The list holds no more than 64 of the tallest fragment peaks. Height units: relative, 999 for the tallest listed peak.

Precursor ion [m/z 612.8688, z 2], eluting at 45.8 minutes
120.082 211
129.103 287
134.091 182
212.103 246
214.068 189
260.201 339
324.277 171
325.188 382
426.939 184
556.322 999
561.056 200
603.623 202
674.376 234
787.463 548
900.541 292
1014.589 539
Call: LPNILN(+0.98)ALDIK
How sure: 90%
PTMs: deamidation on N6 | Elemental formula: C56H97N13O17 | Monoisotopic mass: 1223.7125 Da | Backbone bonds with an ion: 6 of 10 | Protein: ATP synthase subunit beta (atpD, A0A4P6I4U9) | Measured neutral mass: 1223.723 Da | Residues the ladder does not order: N6-D9, I10-K11
Peak annotations:
| m/z | ion |
|---|---|
| 129.10 | y1-H2O |
| 212.10 | int. PN |
| 260.20 | y2 |
| 325.19 | b3 |
| 556.32 | y10 2+ |
| 674.38 | y6 |
| 787.46 | y7 |
| 900.54 | y8 |
| 1014.59 | y9 |

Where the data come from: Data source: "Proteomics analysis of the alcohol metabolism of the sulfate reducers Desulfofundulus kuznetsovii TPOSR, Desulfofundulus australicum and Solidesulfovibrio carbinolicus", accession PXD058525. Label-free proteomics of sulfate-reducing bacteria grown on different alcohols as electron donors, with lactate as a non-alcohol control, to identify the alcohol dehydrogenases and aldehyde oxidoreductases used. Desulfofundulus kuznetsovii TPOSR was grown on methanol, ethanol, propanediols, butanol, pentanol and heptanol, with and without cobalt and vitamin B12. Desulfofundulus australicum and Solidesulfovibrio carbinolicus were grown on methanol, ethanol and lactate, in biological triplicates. Experimental condition: material: cells; genotype: wild type; treatment: electron donor: methanol; dose: 20 mM; medium: sulfate basal medium with cobalt and vitamin B12; time: mid-exponential phase. The proteins had been digested by trypsin. Spectra were acquired by HCD fragmentation; the instrument was Orbitrap Exploris 480.